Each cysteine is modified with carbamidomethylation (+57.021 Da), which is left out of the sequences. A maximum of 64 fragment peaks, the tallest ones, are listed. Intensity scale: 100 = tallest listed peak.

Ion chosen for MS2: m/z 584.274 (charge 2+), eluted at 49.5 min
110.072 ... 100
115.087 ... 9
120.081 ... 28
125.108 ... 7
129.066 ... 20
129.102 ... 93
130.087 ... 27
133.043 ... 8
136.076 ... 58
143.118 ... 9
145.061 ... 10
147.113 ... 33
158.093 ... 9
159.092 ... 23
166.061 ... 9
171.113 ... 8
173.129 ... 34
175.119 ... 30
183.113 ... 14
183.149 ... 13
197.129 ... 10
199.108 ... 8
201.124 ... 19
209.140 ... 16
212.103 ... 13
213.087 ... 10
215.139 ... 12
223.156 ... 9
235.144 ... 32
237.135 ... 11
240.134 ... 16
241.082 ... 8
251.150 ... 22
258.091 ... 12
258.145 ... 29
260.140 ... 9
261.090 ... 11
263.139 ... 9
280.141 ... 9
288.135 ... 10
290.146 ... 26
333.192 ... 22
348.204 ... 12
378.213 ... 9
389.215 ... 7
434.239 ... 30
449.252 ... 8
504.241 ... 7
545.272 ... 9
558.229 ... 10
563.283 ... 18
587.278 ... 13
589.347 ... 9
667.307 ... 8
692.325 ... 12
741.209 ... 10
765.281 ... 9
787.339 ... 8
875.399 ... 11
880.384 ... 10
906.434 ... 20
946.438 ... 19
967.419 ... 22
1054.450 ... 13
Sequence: LSSGMEETWK
Match confidence: 99%
Mods: none; Elemental formula: C50H78N12O18S; Calculated monoisotopic mass: 1166.5278 Da; Matched intensity: 33%; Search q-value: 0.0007; Organism: Mus musculus; Residues whose order the peaks leave open: G4-M5
Assignments: 129.102 is y1-H2O; 173.129 is a2; 147.113 is y1; 434.239 is y3; 130.087 is y1-NH3; 159.092 is imm W; 967.419 is y8; 333.192 is y2; 201.124 is b2; 563.283 is y4; 183.113 is b2-H2O; 1054.450 is y9; 692.325 is y5; 880.384 is y7; 545.272 is y4-H2O

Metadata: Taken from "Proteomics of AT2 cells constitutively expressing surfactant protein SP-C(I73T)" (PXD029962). Species of origin: Mus musculus. The digest was prepared with trypsin. These are HCD spectra acquired on Q Exactive HF.